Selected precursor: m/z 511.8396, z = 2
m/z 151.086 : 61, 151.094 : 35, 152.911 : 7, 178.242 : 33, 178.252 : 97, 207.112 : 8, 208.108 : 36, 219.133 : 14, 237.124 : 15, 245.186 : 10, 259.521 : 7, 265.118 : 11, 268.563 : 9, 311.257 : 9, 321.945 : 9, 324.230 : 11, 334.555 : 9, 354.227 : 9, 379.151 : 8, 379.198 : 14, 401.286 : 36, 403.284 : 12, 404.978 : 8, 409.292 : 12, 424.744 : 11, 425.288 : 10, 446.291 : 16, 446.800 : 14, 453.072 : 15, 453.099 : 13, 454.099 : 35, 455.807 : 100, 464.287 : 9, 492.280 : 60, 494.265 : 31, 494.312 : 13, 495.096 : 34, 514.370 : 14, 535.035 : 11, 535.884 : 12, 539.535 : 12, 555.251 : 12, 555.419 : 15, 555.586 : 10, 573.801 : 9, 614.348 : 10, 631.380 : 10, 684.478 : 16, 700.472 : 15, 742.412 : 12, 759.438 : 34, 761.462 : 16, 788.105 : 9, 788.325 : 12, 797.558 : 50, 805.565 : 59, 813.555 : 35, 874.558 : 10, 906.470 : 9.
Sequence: QPLGLLRLL
Confidence: 0.99
Modified residues: none | Chemical formula: C48H87N13O11 | Mass error: -0.2 ppm | Bond coverage: 6 of 8 | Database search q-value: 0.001 | Neutral mass: 1021.665 Da
Peak annotations:
mz,ion
208.108,b2-18
245.186,y2
379.198,b4-17
401.286,y3
446.291,b8^2+
492.280,b5-17
514.370,y4
684.478,y6
761.462,b7-17
797.558,y7
Another precursor seems to contribute: LPLLRVLSI [z=2] - y2 219.133, b3 324.230, y6 700.472, b7 805.565, y7 813.555

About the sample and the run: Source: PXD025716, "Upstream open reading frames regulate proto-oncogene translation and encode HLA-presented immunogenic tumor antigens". Taxon: Homo sapiens. Conditions of this sample: material: CD34-enriched hematopoietic progenitor cells from mobilized blood; clinical group: benign (no hematological malignancy); extract: HLA class I peptides (W6/32 immunoaffinity); method: nano-LC-MS/MS, Orbitrap Fusion Lumos, CID, positive. The workflow contained no protease digestion step. Fragmented using CID.